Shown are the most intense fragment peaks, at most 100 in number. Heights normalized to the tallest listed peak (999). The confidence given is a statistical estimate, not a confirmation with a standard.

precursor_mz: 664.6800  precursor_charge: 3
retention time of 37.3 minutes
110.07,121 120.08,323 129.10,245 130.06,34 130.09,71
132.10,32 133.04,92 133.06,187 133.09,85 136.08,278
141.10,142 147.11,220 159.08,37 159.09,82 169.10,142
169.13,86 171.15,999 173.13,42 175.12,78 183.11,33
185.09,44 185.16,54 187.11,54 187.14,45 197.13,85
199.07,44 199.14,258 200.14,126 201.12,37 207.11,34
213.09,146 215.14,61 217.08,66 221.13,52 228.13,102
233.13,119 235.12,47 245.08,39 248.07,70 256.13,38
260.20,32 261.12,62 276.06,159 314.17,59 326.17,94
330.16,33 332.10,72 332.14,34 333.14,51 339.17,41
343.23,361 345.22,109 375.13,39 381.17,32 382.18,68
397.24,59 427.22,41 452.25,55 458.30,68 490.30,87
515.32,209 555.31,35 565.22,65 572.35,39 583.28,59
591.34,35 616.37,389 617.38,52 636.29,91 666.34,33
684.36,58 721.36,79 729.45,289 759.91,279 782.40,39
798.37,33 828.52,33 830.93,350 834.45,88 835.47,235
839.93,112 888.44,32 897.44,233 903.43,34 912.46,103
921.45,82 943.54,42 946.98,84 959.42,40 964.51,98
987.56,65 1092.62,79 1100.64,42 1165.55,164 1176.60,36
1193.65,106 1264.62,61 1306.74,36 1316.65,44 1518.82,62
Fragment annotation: {"147.11": "y(1)+ +K", "343.23": "y(3)+ +PV", "490.30": "y(4)+ +F", "591.34": "y(5)+ +T", "835.47": "y(7)+ +PF", "964.51": "y(8)+ +E", "1092.62": "y(9)+ +K", "1193.65": "y(10)+ +T", "1306.74": "y(11)+ +L", "1518.82": "y(13)+ +PD", "759.91": "y(13)++", "839.93": "y(14)++ +C(+57.02)", "897.44": "y(15)++ +D", "946.98": "y(16)++ +V", "199.14": "b(2)+ +VV", "314.17": "b(3)+ +D", "129.10": "y(1)-H2O+", "130.09": "y(1)-NH3+", "888.44": "y(15)-H2O++", "171.15": "a(2)+", "326.17": "int(PDL)", "330.16": "int(DLT)", "375.13": "int(VDC(+57.02))", "427.22": "int(PDLT)", "555.31": "int(PDLTK)", "684.36": "int(PDLTKE)", "120.08": "immonium F", "133.04": "immonium C(cam)"}
Likeliest peptide: VVDC(+57.02)PDLTKEPFTFPVK
Confidence: 0.99
Could also be: none
Modifications: carbamidomethylation on C4
Bond coverage: 13 of 16
Protein's organism: Homo sapiens
Precursor neutral mass: 1991.018 Da
Order taken from the database: P5-D6, P11-F12, P15-V16
Probable second peptide in the scan: FPHPIEISEDVITGPTIK/3 at m/z 665.03, with y(2)+ 260.20, y(4)+ 458.30, y(5)+ 515.32, y(6)+ 616.37, b(6)+ 721.36, y(7)+ 729.45, y(8)+ 828.52, b(7)+ 834.45, y(9)+ 943.54, b(10)+ 1165.55, b(11)+ 1264.62

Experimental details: The origin of the sample is Homo sapiens. Conditions of this sample: material: urine; clinical group: healthy; extract: protein fraction (ultrafiltration retentate, digested); fraction: fraction 6; method: LC-MS/MS, Q Exactive. Acquired with HCD fragmentation.